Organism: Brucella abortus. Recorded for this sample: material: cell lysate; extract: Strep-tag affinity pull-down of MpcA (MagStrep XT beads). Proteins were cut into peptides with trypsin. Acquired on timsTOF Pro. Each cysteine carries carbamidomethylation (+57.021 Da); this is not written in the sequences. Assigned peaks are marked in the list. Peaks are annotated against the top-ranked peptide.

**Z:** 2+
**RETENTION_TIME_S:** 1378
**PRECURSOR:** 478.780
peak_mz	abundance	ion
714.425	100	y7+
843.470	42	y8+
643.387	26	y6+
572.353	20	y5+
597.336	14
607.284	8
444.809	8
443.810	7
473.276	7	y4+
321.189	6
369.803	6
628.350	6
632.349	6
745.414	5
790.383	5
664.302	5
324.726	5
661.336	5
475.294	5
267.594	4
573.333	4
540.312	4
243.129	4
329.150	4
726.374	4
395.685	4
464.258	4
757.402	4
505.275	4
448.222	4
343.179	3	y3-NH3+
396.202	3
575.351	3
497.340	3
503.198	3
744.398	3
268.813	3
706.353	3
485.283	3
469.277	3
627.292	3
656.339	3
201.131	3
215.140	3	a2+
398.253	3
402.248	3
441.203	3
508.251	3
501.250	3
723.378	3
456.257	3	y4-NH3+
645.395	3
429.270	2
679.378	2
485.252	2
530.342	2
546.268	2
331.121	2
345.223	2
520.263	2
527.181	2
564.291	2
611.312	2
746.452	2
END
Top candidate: IEAAVLNAR, very high, 99%
Calculated monoisotopic mass: 955.5451 Da; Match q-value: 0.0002; Species: Brucella abortus